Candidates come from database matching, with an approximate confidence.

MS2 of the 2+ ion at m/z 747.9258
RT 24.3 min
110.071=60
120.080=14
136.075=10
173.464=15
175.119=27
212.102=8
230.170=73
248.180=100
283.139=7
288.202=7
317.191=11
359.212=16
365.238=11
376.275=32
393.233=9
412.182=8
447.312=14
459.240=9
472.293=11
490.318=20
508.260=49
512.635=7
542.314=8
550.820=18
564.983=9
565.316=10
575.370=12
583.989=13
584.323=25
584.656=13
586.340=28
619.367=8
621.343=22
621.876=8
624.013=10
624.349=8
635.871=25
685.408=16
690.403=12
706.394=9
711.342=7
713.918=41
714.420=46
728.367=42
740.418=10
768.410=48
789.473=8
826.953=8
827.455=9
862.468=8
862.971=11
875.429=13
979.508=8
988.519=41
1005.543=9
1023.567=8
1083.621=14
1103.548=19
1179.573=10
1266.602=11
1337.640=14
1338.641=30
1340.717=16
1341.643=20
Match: [+229.1629]-ELFAVTDNK[+229.1629]
Est. probability: 90%
Modified residues: a TMT 6/10/11-plex tag on the N-terminus and a TMT 6/10/11-plex tag on K9
Elemental formula: C62[13C]8H113N13[15N]2O20
Calculated mass: 1493.8495 Da
Precursor mass error: -8.4 ppm
Cleavages seen: 7 of 8
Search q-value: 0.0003
Source protein: DUF1348-domain-containing protein (CTHT_0014350, G0S1P6)
Protein's organism: Chaetomium thermophilum
Residues whose order the peaks leave open: T6-D7
Peak assignments:
- intact tag, 230.170
- y1+, 376.275
- y2+, 490.318
- b1+, 359.212
- immonium F, 120.080
- b4+, 690.403
- b2+, 472.293
- y4+, 706.394
- b7+, 1005.543
- y7+, 1023.567
- b5+, 789.473
- b3+, 619.367

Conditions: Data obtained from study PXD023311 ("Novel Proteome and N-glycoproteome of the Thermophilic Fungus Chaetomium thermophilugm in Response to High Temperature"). The specimen is from Thermochaetoides thermophila. Recorded for this sample: strain: CGMCC 3.17990; material: mycelium; medium: CCM medium; time: 3 days growth; temperature: 30, 50 and 55 °C mixed in one TMT set; fraction: 18. Proteolytic enzyme: trypsin. Spectra were acquired by HCD fragmentation; the instrument was Q Exactive Plus.